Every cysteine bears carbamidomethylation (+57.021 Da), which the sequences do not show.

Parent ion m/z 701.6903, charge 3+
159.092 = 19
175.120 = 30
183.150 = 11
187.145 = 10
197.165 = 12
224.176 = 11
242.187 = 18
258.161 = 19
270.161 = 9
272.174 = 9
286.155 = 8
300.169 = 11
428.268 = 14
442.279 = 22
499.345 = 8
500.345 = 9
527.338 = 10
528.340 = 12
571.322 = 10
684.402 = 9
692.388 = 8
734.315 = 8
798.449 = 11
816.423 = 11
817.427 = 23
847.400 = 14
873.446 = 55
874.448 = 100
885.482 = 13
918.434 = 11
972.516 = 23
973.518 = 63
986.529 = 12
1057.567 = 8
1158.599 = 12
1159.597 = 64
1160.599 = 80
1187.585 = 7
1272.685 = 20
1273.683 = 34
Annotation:
175.120 y1 +R
442.279 y4 +PIG
571.322 y5 +E
684.402 y6 +L
798.449 y7 +N
885.482 y8 +S
986.529 y9 +T
1057.567 y10 +A
734.315 b7
847.400 b8 +L
918.434 b9 +A
Candidate: KAACDTSLAQATSNLEPIGR - secure, 99%
Precursor error: +3.1 ppm | Bonds covered: 11 of 19 | Protein match: Heterotrimeric guanine nucleotide-binding protein beta subunit (733012, Q1HPN1) | Residues: 23-42 | Species: Bombyx mori | Measured neutral mass: 2102.049 Da

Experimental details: The specimen is from Bombyx mori. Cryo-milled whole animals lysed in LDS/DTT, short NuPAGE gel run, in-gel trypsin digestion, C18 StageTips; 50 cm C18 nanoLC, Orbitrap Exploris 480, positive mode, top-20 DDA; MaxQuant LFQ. The sample: material: whole animal; time: pupa, day 3 post-pupation; stage: pupa. The proteins had been digested by trypsin. Acquisition details: instrument Orbitrap Exploris 480, fragmentation HCD.